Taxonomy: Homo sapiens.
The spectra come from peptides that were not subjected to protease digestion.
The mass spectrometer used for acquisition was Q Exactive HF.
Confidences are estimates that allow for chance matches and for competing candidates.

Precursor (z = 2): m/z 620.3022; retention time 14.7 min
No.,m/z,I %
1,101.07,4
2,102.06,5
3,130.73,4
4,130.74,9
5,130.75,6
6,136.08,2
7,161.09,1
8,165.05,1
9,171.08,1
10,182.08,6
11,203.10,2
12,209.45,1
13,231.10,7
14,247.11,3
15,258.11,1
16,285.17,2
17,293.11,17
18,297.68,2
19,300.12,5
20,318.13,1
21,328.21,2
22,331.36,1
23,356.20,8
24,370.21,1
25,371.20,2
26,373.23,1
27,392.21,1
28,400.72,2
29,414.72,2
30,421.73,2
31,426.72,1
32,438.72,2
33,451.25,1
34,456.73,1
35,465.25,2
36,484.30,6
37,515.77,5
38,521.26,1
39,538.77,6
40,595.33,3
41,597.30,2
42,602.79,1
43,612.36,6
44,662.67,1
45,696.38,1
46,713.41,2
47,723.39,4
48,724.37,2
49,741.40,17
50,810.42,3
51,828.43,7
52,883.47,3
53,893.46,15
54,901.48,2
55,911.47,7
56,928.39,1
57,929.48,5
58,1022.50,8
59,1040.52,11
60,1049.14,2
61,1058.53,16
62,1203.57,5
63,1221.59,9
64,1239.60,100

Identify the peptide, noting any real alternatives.
RQAKQESTEY
Conf.: 99%

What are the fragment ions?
[(101.07, "imm Q"), (102.06, "imm E"), (136.08, "imm Y"), (182.08, "y1"), (285.17, "b2"), (293.11, "y2-H2O"), (297.68, "b5-H2O^2+"), (300.12, "internal EST-H2O"), (318.13, "internal EST"), (328.21, "a3"), (356.20, "b3"), (371.20, "b6^2+"), (414.72, "b7^2+"), (456.73, "b8-NH3^2+"), (465.25, "b8^2+"), (484.30, "b4"), (595.33, "b5-NH3"), (612.36, "b5"), (713.41, "a6"), (723.39, "b6-H2O"), (724.37, "b6-NH3"), (741.40, "b6"), (810.42, "b7-H2O"), (828.43, "b7"), (901.48, "a8"), (911.47, "b8-H2O"), (929.48, "b8"), (1040.52, "b9-H2O"), (1058.53, "b9"), (1239.60, "precursor")]

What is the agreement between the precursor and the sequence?
The m/z should be 620.3018 in theory, so the error is +0.6 ppm.

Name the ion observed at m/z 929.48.
Ion b8 is the peak at m/z 929.48: the first 8 residues (RQAKQEST), charge 1+.